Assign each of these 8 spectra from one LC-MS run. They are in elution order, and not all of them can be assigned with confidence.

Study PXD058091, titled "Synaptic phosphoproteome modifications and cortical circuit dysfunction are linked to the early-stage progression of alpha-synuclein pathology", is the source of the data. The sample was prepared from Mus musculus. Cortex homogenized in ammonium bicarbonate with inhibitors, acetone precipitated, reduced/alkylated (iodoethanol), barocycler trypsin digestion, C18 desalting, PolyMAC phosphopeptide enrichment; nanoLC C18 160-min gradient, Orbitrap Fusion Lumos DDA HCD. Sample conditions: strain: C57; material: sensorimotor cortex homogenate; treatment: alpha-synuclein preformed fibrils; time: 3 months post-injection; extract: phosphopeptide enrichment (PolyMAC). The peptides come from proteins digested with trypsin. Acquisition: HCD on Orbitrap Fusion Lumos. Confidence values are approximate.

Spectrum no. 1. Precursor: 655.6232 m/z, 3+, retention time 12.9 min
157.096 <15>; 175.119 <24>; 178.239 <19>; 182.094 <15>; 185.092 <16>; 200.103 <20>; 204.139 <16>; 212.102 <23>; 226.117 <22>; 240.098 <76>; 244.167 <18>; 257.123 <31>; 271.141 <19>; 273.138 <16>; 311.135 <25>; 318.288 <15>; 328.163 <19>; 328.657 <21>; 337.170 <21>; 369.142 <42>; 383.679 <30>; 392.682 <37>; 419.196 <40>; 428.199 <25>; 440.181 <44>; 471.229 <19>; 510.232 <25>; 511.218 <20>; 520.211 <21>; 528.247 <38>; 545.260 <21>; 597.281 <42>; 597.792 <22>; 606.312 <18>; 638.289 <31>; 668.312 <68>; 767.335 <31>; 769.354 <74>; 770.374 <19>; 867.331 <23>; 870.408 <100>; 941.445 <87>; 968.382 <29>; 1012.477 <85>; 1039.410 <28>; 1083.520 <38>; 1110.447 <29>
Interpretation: QQEAAQQAAATTASEHS(ph)R
Assignment confidence: 70%
Competing matches: QQEAAQQAAATTAS(ph)EHSR [25%]
Positional isomers that this scan does not fully resolve.
From protein: Sodium channel protein type 1 subunit alpha (Scn1a, A2APX8)
Residues: 454-471
Fragment annotation (first sequence):
ion	m/z
y1	175.119
y7	867.331
y8	968.382
y9	1039.410
y9++	520.211
y10	1110.447
b2	257.123
b5	528.247
y5-H3PO4	597.281
y6-H3PO4	668.312
y7-H3PO4	769.354
y8-H3PO4	870.408
y9-H3PO4	941.445
y9-H3PO4++	471.229
y10-H3PO4	1012.477
y11-H3PO4	1083.520
b2-NH3	240.098
b3-NH3	369.142
b4-NH3	440.181
b5-H2O	510.232
b5-NH3	511.218
b6-H2O	638.289
b7-NH3	767.335
internal-AQ	200.103
internal-AAQ	271.141
internal-AQQ	328.163

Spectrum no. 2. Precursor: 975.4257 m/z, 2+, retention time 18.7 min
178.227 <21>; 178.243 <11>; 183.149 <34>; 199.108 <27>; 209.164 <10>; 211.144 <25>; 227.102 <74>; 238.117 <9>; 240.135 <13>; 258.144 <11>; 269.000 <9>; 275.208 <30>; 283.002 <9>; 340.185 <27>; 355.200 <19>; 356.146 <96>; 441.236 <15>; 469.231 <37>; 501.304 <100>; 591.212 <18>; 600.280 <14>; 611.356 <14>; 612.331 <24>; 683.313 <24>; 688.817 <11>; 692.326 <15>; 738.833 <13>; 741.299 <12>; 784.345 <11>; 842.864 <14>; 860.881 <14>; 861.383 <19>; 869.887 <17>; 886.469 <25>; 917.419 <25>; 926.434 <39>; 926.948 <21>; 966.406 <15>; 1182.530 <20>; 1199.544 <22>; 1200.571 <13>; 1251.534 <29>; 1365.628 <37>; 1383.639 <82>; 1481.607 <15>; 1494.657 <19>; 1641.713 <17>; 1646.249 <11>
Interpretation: LPEEPSS(ph)EDEQQPEKK
Assignment confidence: 90%
Competing matches: LPEEPS(ph)SEDEQQPEKK [5%]
Positional isomers that this scan does not fully resolve.
Bond coverage: 6 of 15
From protein: Intersectin-1 (Itsn1, Q9Z0R4)
Residues: 329-344
Order taken from the database: L1-P2, P5-D9, E10-Q12, P13-E14
Fragment annotation (first sequence):
ion	m/z
y2	275.208
y4	501.304
y7	886.469
y12	1481.607
y12++	741.299
b2	211.144
b3	340.185
b4	469.231
y5-H2O	611.356
y5-NH3	612.331
y10-H3PO4	1199.544
y10-H3PO4++	600.280
y12-H3PO4	1383.639
y12-H3PO4++	692.326
y14-H3PO4	1641.713
y15-H3PO4++	869.887
a2	183.149
a4	441.236
prec-H3PO4++	926.434
prec-H2O++	966.406
internal-PE-CO	199.108
internal-PE	227.102
internal-EK-H2O	240.135
internal-EK	258.144
internal-PEK	355.200
internal-PEE	356.146

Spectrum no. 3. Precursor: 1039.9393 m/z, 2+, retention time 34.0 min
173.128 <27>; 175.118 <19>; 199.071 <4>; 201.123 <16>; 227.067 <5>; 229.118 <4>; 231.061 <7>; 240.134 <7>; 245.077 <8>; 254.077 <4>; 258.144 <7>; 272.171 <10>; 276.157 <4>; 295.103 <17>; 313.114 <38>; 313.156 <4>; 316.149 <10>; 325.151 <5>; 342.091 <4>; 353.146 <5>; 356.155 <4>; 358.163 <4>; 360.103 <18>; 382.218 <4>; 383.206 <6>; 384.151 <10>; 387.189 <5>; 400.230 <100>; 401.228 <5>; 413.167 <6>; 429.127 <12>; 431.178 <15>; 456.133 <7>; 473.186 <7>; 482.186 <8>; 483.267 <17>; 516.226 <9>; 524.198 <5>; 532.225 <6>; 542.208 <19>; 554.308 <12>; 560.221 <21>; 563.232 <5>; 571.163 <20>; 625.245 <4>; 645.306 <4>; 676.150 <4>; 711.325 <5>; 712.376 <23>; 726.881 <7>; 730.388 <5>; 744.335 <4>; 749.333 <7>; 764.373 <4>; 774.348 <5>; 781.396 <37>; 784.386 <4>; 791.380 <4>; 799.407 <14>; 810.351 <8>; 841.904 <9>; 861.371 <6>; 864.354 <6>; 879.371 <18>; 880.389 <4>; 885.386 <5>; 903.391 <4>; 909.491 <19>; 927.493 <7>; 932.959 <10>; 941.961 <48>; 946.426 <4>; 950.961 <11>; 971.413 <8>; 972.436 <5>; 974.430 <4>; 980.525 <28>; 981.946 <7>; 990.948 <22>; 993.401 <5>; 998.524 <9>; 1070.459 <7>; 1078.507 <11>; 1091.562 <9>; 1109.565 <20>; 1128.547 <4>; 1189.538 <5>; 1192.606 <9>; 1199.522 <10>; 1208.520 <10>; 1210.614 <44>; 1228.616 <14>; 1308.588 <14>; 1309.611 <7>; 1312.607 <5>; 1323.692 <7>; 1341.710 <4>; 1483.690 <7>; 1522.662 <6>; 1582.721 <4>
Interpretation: SIDDEITEAKS(ph)GTAT(ph)PQR
Assignment confidence: 95%
Bond coverage: 10 of 17
From protein: 5'-AMP-activated protein kinase catalytic subunit alpha-1 (Prkaa1, Q5EG47)
Residues: 476-493
Order taken from the database: S1-I2, I6-T7, K10-S11, G12-T15, P16-Q17
Fragment annotation:
ion	m/z
y1	175.118
y3	400.230
y7	810.351
b2	201.123
b3	316.149
b4	431.178
b5	560.221
b7	774.348
b8	903.391
b9	974.430
y3-H2O	382.218
y3-NH3	383.206
y4-H3PO4	483.267
y4-H2O	563.232
y5-H3PO4	554.308
y7-H3PO4	712.376
y8-H3PO4	879.371
y10-H3PO4	1078.507
y12-H3PO4	1308.588
b4-H2O	413.167
b5-H2O	542.208
b8-H2O	885.386
a2	173.128
a5	532.225
prec-H3PO4++	990.948
internal-DDE-H2O	342.091
internal-DEI	358.163
internal-DDE	360.103
internal-IDDE	473.186

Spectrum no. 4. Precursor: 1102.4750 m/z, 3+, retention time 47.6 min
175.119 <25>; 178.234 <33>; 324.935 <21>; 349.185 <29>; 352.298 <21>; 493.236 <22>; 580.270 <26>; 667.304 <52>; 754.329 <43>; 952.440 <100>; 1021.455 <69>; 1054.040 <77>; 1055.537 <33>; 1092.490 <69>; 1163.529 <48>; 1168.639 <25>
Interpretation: YGVGEAGPGVETGEAGLGGGSGGGAAAS(ph)PTSSSGSSSR
Assignment confidence: 90%
Bond coverage: 7 of 37
From protein: Histamine H3 receptor (Hrh3, P58406)
Residues: 275-312
Order taken from the database: Y1-S28, P29-T30, G34-S35
Fragment annotation:
ion	m/z
y1	175.119
y3	349.185
y5	493.236
y6	580.270
y7	667.304
y8	754.329
y10	952.440
y11-H3PO4	1021.455
y12-H3PO4	1092.490
y13-H3PO4	1163.529

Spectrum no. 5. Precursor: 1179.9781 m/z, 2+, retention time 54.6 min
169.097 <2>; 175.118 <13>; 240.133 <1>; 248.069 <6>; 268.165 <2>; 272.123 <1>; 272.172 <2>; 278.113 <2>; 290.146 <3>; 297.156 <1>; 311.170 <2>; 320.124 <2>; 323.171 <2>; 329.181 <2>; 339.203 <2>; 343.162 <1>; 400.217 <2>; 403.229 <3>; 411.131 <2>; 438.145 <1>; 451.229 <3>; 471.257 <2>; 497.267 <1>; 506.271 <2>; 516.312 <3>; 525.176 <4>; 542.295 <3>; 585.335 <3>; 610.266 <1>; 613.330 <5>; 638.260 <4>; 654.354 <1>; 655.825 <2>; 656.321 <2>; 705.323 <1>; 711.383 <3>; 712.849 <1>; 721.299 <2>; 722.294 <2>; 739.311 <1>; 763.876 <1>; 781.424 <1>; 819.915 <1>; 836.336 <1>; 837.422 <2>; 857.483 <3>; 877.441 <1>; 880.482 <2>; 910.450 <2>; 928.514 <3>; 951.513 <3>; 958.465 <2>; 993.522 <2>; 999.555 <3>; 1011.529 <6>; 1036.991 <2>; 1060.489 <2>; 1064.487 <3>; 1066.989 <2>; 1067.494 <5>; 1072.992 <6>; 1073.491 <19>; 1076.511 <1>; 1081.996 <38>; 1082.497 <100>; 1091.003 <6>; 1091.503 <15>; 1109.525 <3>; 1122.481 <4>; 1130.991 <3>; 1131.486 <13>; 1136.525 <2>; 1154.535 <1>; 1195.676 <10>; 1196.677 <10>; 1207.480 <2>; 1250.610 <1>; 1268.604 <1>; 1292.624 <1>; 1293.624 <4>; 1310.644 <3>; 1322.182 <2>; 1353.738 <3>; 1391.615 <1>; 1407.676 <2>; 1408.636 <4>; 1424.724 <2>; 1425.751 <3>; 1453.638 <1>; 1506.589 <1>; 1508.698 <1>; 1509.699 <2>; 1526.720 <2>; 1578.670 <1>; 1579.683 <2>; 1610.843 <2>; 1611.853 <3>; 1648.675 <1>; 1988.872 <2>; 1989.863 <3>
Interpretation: SC(cam)YNLTNPSDSGRGS(ph)S(ph)LLDR
Assignment confidence: 40%
Competing matches: SC(cam)YNLTNPSDS(ph)GRGSS(ph)LLDR [35%]; SC(cam)YNLTNPS(ph)DSGRGSS(ph)LLDR [5%]; other [20%]
Positional isomers that this scan does not fully resolve.
From protein: Tetratricopeptide repeat protein 7B (Ttc7b, E9Q6P5)
Residues: 615-634
Fragment annotation (first sequence):
ion	m/z
y1	175.118
y2	290.146
y3	403.229
y4	516.312
y10	1207.480
y13	1506.589
b2	248.069
b3	411.131
b4	525.176
b5	638.260
b6	739.311
y5-H3PO4	585.335
y10-H3PO4	1109.525
y13-H3PO4	1408.636
b6-H2O	721.299
b7-NH3	836.336
b15-H3PO4	1578.670
a5	610.266
prec-H3PO4++	1130.991
b15-H3PO4 iso1	1579.683

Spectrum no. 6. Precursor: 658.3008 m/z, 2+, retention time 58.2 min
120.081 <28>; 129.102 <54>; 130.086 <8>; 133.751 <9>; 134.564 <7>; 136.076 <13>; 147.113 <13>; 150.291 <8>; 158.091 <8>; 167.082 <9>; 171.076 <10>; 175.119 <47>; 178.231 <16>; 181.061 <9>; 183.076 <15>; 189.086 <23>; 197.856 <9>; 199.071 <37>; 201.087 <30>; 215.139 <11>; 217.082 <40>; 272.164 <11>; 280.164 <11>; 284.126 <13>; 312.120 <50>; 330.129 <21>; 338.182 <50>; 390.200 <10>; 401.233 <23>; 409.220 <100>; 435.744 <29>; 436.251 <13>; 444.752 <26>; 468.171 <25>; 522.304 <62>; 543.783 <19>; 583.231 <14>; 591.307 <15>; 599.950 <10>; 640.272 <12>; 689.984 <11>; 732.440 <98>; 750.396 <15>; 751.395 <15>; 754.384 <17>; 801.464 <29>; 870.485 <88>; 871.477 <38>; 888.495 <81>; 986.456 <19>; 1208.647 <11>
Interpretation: (ac)-ASESS(ph)PLLAYR
Assignment confidence: 99%
Bond coverage: 7 of 10
From protein: Solute carrier family 12 member 9 (Slc12a9, Q99MR3)
Residues: 2-12
Order taken from the database: A1-S2, S4-S5, P6-L7
Fragment annotation:
ion	m/z
y1	175.119
y2	338.182
y3	409.220
y4	522.304
y6	732.440
b2	201.087
b3	330.129
y1-NH3	158.091
y7-H3PO4	801.464
y7-H3PO4++	401.233
y8-H3PO4	888.495
y8-H3PO4++	444.752
b2-H2O	183.076
b3-H2O	312.120
b6-H3PO4	583.231
internal-SE-CO	189.086
internal-SE-H2O	199.071
internal-SE	217.082
imm(Y)	136.076

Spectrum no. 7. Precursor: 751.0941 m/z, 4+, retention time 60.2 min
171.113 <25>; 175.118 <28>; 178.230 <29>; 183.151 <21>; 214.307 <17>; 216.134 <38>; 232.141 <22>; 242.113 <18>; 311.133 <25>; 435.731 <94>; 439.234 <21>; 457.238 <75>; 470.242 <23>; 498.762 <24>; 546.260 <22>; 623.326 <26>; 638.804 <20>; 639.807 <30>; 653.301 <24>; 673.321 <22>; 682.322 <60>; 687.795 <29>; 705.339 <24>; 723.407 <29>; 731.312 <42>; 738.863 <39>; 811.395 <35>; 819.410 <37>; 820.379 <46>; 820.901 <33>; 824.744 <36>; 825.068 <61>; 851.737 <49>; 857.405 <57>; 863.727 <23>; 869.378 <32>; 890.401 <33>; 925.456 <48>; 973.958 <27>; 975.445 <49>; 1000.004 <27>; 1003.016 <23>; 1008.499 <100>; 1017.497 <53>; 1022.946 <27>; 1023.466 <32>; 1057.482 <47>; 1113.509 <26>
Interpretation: GLYPGSSKPS(ph)PIYISSYSS(ph)PAREQNR
Assignment confidence: 60%
Competing matches: GLYPGS(ph)SKPSPIYISSYSS(ph)PAREQNR [10%]; GLYPGSS(ph)KPSPIYISSYSS(ph)PAREQNR [10%]; GLYPGSSKPS(ph)PIYISSYS(ph)SPAREQNR [5%]; other [15%]
Positional isomers that this scan does not fully resolve.
Fragment annotation (first sequence):
ion	m/z
y1	175.118
y4	546.260
y7++	435.731
y11++	687.795
y12++	731.312
y14++	869.378
b2	171.113
y11-H3PO4++	638.804
y12-H3PO4++	682.322
y13-H3PO4++	738.863
y14-H3PO4++	820.379
y16-H3PO4++	925.456
y18-H3PO4++	1057.482
b5-H2O	470.242
b13-H2O++	705.339
b18-H2O++	973.958
internal-PGS	242.113
internal-PGSSK	457.238

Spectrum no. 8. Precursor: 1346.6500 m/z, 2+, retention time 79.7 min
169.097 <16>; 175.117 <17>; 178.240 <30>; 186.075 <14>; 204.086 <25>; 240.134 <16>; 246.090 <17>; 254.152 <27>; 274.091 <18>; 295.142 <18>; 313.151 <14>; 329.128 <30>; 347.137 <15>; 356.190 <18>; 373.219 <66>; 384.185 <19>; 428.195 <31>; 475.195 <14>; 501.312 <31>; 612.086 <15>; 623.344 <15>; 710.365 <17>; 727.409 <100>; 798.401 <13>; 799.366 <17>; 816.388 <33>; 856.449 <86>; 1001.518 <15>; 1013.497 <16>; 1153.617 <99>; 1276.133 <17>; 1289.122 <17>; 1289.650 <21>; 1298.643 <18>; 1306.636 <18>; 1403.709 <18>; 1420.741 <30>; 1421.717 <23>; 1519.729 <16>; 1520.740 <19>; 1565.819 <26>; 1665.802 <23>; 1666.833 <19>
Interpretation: NMTVEQLLTGSPTS(ph)PTVEPEKPTR
Assignment confidence: 80%
Competing matches: NMTVEQLLTGS(ph)PTSPTVEPEKPTR [5%]; other [15%]
Positional isomers that this scan does not fully resolve.
From protein: (E3-independent) E2 ubiquitin-conjugating enzyme UBE2O (Ube2o, Q6ZPJ3)
Residues: 823-846
Fragment annotation (first sequence):
ion	m/z
y1	175.117
y3	373.219
y4	501.312
y6	727.409
y7	856.449
y10	1153.617
b2	246.090
b3	347.137
b7	816.388
y3-NH3	356.190
y13-H3PO4	1420.741
b3-H2O	329.128
b4-H2O	428.195
b7-NH3	799.366
b9-NH3	1013.497